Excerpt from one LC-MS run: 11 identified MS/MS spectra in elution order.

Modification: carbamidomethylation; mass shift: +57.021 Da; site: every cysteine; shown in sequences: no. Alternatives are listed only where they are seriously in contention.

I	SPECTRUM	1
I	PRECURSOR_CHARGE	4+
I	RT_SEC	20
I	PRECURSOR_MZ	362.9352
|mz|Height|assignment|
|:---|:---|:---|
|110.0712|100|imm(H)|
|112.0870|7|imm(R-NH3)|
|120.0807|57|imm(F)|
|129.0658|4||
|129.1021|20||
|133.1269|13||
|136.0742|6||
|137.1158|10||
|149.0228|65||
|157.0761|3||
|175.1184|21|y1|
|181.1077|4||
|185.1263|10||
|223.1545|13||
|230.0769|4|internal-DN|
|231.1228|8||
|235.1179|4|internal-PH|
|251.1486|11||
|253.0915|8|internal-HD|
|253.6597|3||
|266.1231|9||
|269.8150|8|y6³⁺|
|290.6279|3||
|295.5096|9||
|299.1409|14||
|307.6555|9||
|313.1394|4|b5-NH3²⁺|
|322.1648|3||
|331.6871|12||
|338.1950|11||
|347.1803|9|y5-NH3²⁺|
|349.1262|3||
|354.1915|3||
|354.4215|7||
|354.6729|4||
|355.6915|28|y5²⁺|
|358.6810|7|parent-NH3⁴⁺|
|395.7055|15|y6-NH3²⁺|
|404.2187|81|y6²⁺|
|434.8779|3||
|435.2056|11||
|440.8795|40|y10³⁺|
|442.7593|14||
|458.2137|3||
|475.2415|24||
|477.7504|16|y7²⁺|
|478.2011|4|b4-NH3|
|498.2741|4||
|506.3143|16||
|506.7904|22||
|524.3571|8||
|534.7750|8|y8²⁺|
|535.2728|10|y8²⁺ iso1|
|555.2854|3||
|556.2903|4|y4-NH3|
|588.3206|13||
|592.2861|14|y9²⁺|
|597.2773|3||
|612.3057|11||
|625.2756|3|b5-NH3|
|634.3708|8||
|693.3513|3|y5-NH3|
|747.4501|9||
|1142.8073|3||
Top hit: KHDNFPHNQRR
Assignment confidence: confident, 99%
Modified residues: none
Formula: C61H93N25O17
Theoretical neutral mass: 1447.7181 Da
Source protein: Translin-associated protein X (TSNAX, Q99598)
Position in protein: 14-24
Residues the ladder does not order: H7-R10

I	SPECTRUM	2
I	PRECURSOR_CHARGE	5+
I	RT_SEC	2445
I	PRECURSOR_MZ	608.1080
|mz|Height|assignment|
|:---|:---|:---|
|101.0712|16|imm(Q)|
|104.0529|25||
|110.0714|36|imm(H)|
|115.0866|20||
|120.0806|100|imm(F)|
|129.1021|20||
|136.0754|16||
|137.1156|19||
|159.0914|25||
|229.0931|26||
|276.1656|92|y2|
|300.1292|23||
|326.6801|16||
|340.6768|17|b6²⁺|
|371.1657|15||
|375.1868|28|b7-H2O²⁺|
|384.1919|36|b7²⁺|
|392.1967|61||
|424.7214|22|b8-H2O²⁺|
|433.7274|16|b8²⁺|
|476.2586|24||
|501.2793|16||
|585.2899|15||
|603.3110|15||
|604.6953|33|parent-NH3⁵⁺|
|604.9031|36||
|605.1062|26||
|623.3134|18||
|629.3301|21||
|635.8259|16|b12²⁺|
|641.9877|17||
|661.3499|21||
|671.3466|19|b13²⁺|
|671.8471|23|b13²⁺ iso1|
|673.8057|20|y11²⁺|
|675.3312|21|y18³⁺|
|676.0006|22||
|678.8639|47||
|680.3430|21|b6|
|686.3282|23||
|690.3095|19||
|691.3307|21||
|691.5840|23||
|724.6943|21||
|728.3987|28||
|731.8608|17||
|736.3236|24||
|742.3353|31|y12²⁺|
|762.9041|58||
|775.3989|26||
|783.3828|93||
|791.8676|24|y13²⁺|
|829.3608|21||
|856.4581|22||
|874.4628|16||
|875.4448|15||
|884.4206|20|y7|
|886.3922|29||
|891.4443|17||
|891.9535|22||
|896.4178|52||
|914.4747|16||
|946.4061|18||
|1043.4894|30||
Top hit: LSGREHSVFTGVAIVHCSSKDHQLDTR
Assignment confidence: fairly confident, 90%
Modified residues: only the fixed ones
Formula: C128H206N42O42S
Theoretical neutral mass: 3035.4996 Da
Source protein: Probable bifunctional dTTP/UTP pyrophosphatase/methyltransferase protein (ASMTL, O95671)
Position in protein: 114-140
Residues the ladder does not order: L1-H6, T10-V12, C17-K20, D21-D25, T26-R27

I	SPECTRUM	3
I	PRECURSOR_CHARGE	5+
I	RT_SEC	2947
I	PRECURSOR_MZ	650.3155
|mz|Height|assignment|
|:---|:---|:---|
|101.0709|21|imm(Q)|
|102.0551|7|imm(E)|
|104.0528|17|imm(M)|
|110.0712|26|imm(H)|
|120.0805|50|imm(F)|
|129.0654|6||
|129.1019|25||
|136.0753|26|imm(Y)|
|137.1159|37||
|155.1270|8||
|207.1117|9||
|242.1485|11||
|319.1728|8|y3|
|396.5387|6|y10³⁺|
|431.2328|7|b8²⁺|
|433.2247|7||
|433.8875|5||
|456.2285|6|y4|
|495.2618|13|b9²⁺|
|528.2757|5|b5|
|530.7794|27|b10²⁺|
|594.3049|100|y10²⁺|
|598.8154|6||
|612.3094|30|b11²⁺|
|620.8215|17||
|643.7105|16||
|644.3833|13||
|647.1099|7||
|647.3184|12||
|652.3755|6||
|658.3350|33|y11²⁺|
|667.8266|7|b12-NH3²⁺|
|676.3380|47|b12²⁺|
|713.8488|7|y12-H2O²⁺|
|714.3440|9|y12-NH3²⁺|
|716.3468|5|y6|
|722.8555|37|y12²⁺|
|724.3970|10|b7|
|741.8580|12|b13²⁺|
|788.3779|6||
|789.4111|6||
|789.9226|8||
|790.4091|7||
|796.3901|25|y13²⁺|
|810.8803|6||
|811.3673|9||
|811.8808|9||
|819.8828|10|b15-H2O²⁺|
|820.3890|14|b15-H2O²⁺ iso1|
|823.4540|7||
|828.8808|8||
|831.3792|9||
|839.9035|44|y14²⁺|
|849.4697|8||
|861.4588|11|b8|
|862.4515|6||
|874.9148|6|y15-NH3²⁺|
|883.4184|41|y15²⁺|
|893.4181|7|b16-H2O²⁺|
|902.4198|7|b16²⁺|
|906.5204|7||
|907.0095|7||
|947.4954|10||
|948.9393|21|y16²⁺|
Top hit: KAEAQPVHQAYQMSSFEQPFRAPYHGSR
Assignment confidence: confident, 99%
Modified residues: none
Formula: C144H211N43O42S
Theoretical neutral mass: 3246.5417 Da
Source protein: Zinc finger protein 148 (ZNF148, Q9UQR1)
Position in protein: 714-741
Residues the ladder does not order: K1-Q5, P6-V7, P19-A22, P23-Y24, G26-R28

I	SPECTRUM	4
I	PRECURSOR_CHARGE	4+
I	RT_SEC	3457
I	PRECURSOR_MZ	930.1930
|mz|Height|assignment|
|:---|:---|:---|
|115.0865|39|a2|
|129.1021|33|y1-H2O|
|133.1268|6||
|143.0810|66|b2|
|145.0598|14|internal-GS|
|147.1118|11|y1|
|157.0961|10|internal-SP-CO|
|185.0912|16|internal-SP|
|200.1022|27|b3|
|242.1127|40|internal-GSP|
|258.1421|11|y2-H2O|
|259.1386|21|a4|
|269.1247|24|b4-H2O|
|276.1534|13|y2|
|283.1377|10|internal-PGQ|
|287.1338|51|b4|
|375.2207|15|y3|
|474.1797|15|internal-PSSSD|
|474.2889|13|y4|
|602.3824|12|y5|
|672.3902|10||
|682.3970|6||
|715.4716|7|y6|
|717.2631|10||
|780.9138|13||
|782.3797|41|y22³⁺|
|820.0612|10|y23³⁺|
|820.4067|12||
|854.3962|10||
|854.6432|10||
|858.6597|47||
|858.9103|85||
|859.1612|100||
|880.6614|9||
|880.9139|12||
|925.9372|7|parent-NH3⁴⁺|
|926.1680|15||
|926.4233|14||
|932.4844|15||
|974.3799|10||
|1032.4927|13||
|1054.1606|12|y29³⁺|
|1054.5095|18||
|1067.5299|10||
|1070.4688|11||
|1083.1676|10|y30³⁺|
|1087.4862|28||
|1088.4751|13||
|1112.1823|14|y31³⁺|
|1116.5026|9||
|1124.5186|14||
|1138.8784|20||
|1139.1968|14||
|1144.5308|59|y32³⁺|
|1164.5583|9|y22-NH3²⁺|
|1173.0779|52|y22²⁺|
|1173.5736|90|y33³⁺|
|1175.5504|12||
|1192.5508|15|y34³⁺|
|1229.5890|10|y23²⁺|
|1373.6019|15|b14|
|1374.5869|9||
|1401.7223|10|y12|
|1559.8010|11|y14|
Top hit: AAGSPSSSDQDEKLPGQDESTAGTSEQNDILKVVEK
Assignment confidence: fairly confident, 90%
Modified residues: none
Formula: C152H249N43O65
Theoretical neutral mass: 3716.7501 Da
Source protein: Protein PRRC2C (PRRC2C, Q9Y520)
Position in protein: 184-219
Residues the ladder does not order: S8-K13, P15-A22, G23-T24, S25-I30

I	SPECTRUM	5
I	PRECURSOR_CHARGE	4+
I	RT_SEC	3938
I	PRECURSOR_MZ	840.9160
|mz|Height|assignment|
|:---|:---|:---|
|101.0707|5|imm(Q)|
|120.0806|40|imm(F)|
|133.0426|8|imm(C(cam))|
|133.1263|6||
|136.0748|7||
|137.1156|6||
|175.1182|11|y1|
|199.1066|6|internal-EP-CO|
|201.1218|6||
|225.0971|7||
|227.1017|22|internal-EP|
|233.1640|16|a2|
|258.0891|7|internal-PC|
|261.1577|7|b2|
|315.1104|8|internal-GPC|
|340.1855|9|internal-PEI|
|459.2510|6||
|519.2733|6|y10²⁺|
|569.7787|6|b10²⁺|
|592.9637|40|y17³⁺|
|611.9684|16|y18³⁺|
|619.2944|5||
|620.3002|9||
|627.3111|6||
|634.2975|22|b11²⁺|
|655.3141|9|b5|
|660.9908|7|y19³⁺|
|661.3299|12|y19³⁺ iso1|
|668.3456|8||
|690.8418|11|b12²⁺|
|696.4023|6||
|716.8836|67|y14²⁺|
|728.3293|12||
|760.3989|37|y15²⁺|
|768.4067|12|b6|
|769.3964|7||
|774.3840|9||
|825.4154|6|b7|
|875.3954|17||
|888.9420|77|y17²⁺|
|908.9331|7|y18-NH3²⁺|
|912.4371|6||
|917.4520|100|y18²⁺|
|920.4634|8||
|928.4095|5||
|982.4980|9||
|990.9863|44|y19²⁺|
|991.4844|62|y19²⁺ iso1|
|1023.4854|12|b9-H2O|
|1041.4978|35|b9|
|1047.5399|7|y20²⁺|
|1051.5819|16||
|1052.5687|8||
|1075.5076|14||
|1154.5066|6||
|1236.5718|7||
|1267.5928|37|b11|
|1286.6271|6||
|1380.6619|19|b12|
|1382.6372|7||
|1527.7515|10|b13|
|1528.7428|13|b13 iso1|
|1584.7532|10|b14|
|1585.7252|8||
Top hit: IFEQHLGSEPEIFGPCSPGQLGPSPRPAAER
Assignment confidence: fairly confident, 90%
Modified residues: only the fixed ones
Formula: C148H226N42O46S
Theoretical neutral mass: 3359.6357 Da
Source protein: KICSTOR complex protein SZT2 (SZT2, Q5T011)
Position in protein: 2576-2606
Residues the ladder does not order: I1-F2, E3-H5, S8-E9, P15-C16, P18-L21, G22-E30

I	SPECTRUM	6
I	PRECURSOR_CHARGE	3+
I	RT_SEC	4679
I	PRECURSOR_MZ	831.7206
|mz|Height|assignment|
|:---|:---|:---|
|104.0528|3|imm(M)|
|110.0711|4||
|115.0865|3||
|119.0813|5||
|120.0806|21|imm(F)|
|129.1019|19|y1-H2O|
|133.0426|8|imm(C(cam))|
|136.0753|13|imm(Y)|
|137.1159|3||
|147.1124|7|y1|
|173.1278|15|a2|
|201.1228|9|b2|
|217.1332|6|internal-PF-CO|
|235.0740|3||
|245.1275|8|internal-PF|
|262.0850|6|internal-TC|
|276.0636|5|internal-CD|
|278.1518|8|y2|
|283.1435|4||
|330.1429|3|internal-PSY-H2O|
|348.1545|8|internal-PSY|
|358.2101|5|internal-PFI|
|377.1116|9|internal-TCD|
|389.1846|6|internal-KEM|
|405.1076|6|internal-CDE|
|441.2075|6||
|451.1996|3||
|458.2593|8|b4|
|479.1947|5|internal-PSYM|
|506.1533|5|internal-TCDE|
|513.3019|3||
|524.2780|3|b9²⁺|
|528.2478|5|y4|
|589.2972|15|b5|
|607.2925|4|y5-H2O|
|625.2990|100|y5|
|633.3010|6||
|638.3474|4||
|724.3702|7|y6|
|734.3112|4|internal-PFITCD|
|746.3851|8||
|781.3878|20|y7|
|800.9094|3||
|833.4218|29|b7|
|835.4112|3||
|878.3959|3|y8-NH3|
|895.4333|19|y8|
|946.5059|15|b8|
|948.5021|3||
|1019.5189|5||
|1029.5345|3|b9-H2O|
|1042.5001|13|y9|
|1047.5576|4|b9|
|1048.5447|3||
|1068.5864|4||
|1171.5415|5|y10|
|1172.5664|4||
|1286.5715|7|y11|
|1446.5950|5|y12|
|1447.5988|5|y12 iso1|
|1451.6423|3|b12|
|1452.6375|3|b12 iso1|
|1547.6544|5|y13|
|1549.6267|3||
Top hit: SIKEMPFITCDEFNGVPSYMK
Assignment confidence: confident, 99%
Modified residues: only the fixed ones
Formula: C111H169N25O34S3
Theoretical neutral mass: 2492.1426 Da
Source protein: SKA complex subunit 1 (SKA1, Q96BD8)
Position in protein: 133-153
Residues the ladder does not order: S1-I2, K3-E4, P6-F7, S18-Y19

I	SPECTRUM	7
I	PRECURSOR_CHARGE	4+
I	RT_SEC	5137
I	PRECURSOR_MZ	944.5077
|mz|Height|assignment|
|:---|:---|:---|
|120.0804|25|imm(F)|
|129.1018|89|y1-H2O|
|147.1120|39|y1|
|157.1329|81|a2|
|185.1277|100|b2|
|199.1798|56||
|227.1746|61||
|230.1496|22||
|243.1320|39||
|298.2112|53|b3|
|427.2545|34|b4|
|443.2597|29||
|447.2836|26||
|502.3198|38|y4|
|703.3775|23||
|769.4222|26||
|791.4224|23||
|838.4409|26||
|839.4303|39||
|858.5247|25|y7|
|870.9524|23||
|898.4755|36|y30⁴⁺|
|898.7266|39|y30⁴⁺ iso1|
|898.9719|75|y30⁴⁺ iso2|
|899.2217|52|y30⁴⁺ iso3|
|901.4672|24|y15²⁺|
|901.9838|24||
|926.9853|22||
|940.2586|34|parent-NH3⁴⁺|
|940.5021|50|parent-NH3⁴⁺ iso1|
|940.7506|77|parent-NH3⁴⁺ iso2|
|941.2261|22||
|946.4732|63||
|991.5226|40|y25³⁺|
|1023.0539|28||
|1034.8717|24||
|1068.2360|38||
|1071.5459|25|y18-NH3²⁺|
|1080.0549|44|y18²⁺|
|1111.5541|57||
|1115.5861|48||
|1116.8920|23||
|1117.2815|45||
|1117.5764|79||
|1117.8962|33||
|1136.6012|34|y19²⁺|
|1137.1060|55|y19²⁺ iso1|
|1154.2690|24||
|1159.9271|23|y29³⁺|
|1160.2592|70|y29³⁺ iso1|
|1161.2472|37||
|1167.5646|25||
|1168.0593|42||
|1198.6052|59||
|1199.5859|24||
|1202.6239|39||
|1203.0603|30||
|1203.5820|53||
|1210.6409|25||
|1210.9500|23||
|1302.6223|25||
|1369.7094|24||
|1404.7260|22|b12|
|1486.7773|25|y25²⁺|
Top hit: ALIEFTKPFVEEVIDNKENSLENEKLKDELLK
Assignment confidence: fairly confident, 90%
Modified residues: none
Formula: C170H276N40O56
Theoretical neutral mass: 3773.9979 Da
Source protein: Glomulin (GLMN, Q92990)
Position in protein: 179-210
Residues the ladder does not order: A1-L2, F5-K7, P8-E12, D15-K17, E18-K25, L26-D28, E29-L31

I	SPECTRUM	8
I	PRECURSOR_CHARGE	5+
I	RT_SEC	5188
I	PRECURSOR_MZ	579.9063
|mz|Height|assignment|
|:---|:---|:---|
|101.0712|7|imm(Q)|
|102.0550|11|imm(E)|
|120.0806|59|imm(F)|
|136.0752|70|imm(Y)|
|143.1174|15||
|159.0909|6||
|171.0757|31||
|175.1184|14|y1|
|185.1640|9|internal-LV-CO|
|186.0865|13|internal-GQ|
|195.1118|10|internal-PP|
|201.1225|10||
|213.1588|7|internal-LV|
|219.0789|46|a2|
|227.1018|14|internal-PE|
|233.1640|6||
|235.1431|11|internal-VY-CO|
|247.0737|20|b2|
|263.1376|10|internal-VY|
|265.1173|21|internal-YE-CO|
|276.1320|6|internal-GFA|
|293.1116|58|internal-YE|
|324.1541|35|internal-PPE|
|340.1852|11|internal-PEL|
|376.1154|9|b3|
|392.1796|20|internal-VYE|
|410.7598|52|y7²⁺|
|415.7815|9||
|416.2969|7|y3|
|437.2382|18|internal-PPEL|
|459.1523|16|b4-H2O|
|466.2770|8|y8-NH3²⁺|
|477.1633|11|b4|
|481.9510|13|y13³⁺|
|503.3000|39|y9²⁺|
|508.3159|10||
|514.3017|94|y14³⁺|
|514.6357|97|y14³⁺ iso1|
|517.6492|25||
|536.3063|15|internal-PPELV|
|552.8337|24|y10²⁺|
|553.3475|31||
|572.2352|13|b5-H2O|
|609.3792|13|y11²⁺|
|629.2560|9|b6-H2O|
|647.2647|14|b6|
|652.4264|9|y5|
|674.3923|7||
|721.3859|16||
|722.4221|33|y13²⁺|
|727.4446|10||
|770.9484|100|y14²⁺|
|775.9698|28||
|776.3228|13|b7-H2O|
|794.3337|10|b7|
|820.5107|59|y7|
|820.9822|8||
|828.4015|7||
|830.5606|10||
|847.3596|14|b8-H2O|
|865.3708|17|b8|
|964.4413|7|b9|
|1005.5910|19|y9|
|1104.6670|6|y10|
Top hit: DMETIGFAVYEVPPELVGQPAVHLKR
Assignment confidence: confident, 99%
Modified residues: none
Formula: C132H207N33O38S
Theoretical neutral mass: 2894.5001 Da
Source protein: Calpain-1 catalytic subunit (CAPN1, P07384)
Position in protein: 437-462
Residues the ladder does not order: D1-M2, I5-G6, Y10-V12, P14-E15, G18-Q19, P20-A21, V22-H23, L24-K25

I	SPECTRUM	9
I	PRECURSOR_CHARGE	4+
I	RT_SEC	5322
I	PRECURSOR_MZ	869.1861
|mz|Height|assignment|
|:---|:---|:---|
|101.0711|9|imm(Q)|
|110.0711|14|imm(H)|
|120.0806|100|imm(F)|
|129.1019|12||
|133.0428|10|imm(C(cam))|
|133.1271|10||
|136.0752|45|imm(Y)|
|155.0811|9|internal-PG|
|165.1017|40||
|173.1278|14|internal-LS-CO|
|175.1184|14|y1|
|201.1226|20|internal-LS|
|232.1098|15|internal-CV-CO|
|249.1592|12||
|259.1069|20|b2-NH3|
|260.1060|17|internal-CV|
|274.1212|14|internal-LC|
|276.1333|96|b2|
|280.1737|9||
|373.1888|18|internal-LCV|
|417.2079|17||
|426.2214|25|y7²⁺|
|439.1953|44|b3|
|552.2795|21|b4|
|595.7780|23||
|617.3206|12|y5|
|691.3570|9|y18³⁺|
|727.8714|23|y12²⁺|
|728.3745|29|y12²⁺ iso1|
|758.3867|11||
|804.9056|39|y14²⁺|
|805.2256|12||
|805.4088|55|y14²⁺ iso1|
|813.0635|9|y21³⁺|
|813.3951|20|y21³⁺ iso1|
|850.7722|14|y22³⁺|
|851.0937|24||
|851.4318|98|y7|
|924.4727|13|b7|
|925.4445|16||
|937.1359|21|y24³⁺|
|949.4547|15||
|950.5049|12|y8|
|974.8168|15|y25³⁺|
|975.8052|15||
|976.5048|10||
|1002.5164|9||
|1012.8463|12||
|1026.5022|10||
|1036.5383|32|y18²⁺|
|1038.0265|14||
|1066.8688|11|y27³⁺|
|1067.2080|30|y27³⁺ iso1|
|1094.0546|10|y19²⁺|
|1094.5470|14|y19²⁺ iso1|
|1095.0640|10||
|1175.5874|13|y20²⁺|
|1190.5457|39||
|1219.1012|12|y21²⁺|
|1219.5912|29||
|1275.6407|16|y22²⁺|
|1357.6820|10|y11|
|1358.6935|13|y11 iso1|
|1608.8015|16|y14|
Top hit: FQYLLCVLSYDPTKHPGPPFYVPHAEIER
Assignment confidence: confident, 99%
Modified residues: only the fixed ones
Formula: C164H237N39O43S
Theoretical neutral mass: 3472.7278 Da
Source protein: Thiopurine S-methyltransferase (TPMT, P51580)
Position in protein: 178-206
Residues the ladder does not order: F1-Q2, C6-V7, P12-H15, P16-G17, P19-Y21, P23-H24, A25-E28

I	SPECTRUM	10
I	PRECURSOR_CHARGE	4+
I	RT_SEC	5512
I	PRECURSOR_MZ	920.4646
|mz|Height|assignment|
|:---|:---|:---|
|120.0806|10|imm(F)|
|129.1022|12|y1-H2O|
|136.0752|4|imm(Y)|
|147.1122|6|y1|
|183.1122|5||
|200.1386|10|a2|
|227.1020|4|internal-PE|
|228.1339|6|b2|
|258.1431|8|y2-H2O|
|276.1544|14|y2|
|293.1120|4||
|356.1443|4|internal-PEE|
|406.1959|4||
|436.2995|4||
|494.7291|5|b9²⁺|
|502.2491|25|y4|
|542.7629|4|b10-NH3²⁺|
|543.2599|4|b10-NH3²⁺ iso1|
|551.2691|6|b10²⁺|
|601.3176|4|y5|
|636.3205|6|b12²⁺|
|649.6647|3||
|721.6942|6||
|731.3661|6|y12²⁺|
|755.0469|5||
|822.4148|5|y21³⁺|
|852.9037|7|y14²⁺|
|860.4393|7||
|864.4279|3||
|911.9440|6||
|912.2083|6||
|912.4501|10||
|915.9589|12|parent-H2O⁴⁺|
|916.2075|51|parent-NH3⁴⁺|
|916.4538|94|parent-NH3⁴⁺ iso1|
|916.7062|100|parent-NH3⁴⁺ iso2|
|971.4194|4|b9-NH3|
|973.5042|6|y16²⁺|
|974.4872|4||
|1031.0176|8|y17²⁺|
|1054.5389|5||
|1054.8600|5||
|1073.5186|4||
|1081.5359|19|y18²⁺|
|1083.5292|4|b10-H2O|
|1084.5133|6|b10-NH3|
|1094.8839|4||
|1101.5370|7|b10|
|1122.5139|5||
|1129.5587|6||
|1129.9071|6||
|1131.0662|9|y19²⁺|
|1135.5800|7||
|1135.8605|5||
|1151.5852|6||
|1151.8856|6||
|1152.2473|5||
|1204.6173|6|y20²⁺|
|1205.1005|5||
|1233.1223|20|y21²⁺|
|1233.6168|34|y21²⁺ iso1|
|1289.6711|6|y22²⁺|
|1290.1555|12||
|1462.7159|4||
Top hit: QVGNKTECALLGFVTDLKQDYQAVRNEVPEEK
Assignment confidence: fairly confident, 90%
Modified residues: only the fixed ones
Formula: C159H256N44O54S
Theoretical neutral mass: 3677.8359 Da
Source protein: Plasma membrane calcium-transporting ATPase 4 (ATP2B4, P23634)
Position in protein: 530-561
Residues the ladder does not order: Q1-V2, G3-A9, L17-K18, Q19-D20, Y21-E27, P29-E30

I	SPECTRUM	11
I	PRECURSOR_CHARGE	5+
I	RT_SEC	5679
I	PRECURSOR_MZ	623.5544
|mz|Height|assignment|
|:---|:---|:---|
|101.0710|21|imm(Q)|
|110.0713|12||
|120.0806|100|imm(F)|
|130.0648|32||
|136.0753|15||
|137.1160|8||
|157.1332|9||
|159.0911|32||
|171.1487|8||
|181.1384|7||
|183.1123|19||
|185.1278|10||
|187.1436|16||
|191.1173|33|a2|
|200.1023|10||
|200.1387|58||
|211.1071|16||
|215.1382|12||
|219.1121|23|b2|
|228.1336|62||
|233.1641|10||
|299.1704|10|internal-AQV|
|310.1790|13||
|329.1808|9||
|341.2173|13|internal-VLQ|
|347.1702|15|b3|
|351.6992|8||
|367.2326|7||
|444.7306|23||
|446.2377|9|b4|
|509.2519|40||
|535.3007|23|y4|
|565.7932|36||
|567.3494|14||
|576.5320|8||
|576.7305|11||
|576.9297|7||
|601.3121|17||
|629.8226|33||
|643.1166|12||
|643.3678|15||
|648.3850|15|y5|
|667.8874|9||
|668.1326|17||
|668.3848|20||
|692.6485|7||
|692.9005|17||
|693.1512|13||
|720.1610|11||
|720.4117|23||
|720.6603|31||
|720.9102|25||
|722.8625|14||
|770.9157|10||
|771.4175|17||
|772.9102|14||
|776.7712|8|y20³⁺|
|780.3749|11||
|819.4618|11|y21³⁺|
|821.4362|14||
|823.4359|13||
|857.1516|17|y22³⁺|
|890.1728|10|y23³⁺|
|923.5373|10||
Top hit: FAQVVLQDLDKKENGLRDILAVLTMKR
Assignment confidence: fairly confident, 90%
Modified residues: none
Formula: C138H237N39O40S
Theoretical neutral mass: 3112.7431 Da
Source protein: Heat shock 70 kDa protein 14 (HSPA14, Q0VDF9)
Position in protein: 458-484
Residues the ladder does not order: F1-A2, D8-V22, T24-R27

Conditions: Biological source: Homo sapiens. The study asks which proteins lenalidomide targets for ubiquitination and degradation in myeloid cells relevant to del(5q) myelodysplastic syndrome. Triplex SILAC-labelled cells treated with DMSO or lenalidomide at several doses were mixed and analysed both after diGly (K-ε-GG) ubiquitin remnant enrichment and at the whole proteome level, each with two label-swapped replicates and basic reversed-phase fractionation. The sample: extract: whole proteome; method: triplex SILAC (light/medium/heavy), basic reversed-phase fractionation, Q Exactive; silac mix: light lenalidomide 1 uM, medium lenalidomide 10 uM, heavy DMSO; fraction: 14. For digestion, trypsin was used. Fragmentation: HCD.